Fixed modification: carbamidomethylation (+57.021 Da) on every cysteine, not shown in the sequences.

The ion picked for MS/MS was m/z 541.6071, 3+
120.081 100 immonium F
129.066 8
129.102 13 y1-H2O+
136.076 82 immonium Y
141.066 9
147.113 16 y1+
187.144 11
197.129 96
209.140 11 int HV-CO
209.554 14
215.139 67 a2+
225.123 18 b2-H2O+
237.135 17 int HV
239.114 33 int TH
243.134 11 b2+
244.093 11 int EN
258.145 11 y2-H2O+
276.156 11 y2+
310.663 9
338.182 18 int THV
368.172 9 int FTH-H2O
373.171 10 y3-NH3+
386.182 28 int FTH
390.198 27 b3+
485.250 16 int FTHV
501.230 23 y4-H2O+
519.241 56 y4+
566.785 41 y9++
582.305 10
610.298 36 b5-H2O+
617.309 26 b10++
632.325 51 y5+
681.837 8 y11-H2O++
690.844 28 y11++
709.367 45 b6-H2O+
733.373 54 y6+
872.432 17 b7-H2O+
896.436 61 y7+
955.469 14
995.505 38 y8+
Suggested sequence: ELFTHVYTLENEK
Probability: 99%
Modifications: none
Formula: C74H111N17O24
Calculated mass: 1621.7988 Da
Precursor mass error: +0.4 ppm
Species: Cupriavidus necator
Neutral mass: 1621.799 Da

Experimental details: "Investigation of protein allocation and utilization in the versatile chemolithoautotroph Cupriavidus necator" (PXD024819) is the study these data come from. Source organism: Cupriavidus necator H16. Recorded for this sample: strain: H16 (DSM 428); genome: GCA_000009285.2; material: whole cells; setting: chemostat steady state; medium: minimal medium, ammonium limitation (fructose carbon source); dilution rate: 0.25 per hour. Protease used: trypsin. Spectra from Q Exactive HF, fragmentation method HCD.